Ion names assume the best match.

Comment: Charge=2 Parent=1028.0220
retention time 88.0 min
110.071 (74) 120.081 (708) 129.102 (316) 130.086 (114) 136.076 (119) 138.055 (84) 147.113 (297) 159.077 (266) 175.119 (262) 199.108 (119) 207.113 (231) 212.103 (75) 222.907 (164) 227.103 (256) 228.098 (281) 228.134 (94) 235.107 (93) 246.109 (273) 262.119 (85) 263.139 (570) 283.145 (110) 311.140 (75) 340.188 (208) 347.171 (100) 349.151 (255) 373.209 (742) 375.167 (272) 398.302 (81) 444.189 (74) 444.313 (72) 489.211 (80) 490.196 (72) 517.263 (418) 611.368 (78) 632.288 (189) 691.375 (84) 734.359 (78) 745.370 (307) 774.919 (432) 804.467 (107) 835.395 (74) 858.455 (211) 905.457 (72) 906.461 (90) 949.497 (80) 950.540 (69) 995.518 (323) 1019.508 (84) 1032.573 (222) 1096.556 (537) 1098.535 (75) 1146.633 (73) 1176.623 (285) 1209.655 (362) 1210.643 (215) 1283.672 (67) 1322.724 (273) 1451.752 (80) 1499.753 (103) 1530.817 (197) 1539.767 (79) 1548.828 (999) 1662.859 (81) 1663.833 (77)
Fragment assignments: 110.07 immonium H | 120.08 immonium F | 129.10 y1-H2O | 130.09 y1-NH3 | 147.11 y1 | 159.08 b2 | 199.11 int PE-CO | 207.11 int SF-CO | 212.10 int NP | 227.10 int PE | 228.10 b3-H2O | 235.11 int SF | 246.11 b3 | 262.12 int FN | 340.19 int PEL | 349.15 int SFN | 373.21 y3 | 375.17 b4-H2O | 489.21 b5-H2O | 490.20 b5-NH3 | 517.26 y5 | 632.29 y6 | 691.38 int PELLTH | 745.37 y7 | 774.92 y14++ | 858.46 y8 | 905.46 y16++ | 995.52 y9 | 1019.51 p-NH3++ | 1096.56 y10 | 1209.66 y11 | 1322.72 y12 | 1451.75 y13 | 1530.82 y14-H2O | 1548.83 y14 | 1662.86 y15
Potential peptides:
#1 SASFNPELLTHILDGSPEK (confident)
PTMs: none; Chemical formula: C91H143N23O31; Mass error: -1.3 ppm; Matched intensity: 73%; Backbone bonds with an ion: 15 of 18; From protein: Peroxisomal acyl-coenzyme A oxidase 1 (ACOX1, Q15067); Stretches of unproven order: S1-A2, G15-S16, P17-E18

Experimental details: organism=Homo sapiens. Recorded for this sample: material: liver tissue; method: LC-MS/MS, Q Exactive HF. The fragmentation method was HCD.